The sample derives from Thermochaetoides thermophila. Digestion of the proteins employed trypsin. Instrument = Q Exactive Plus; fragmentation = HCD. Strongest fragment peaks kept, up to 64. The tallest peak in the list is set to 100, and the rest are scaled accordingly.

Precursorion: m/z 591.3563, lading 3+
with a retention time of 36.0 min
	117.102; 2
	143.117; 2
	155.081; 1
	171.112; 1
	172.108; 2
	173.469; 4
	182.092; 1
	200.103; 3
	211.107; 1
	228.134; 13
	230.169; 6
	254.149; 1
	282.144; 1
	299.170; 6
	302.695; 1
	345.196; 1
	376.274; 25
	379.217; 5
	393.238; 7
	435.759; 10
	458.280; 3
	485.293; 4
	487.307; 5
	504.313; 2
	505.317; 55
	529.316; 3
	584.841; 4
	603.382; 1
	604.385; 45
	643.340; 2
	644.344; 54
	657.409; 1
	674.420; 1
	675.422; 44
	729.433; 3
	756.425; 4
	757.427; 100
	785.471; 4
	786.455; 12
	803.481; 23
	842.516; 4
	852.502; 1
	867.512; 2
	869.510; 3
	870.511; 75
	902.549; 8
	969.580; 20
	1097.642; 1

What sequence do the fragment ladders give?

In neutral form, the 3+ precursor at m/z 591.3563 has a mass of 1771.047 Da.

Start at 19.018 (water plus a proton) and follow the y series from the C-terminus:
y1 376.274: +357.256 = K(+229.16)
y2 505.317: +129.043 = E
y3 604.385: +99.068 = V
y4 675.422: +71.037 = A
y5 803.481: +128.059 = Q
y6 902.549: +99.068 = V
Taking the last y ion from MH+ leaves 869.51 = a gap of unknown composition

b series, N-terminal end first, starting from the mass of a proton (1.007):
b1 345.196: +344.189 = D with the terminal +229.16
b2 458.280: +113.084 = L/I
b3 529.316: +71.036 = A
b4 644.344: +115.028 = D
b5 757.427: +113.083 = L/I
b6 870.511: +113.084 = L/I
b7 969.580: +99.069 = V
b8 1097.642: +128.062 = Q

Peptide matched to the spectrum: (tmt)-DIADLIVQAVEK(tmt), computed mass 1771.050 Da. The masses do not tell L from I, so that choice is not read from the ladders.

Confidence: 99%
Peak labels: 376.274 y1; 505.317 y2; 604.385 y3; 302.695 y3^2; 675.422 y4; 803.481 y5; 902.549 y6; 345.196 b1; 458.280 b2; 529.316 b3; 644.344 b4; 757.427 b5; 870.511 b6; 969.580 b7; 1097.642 b8; 487.307 y2-18; 657.409 y4-18; 785.471 y5-18; 786.455 y5-17; 393.238 y5-18^2; 852.502 b6-18; 729.433 a5; 842.516 a6; 143.117 int. AV-28; 171.112 int. AV; 172.108 int. QA-28; 200.103 int. QA; 228.134 int. VQ; 299.170 int. VQA; 230.169 tag ion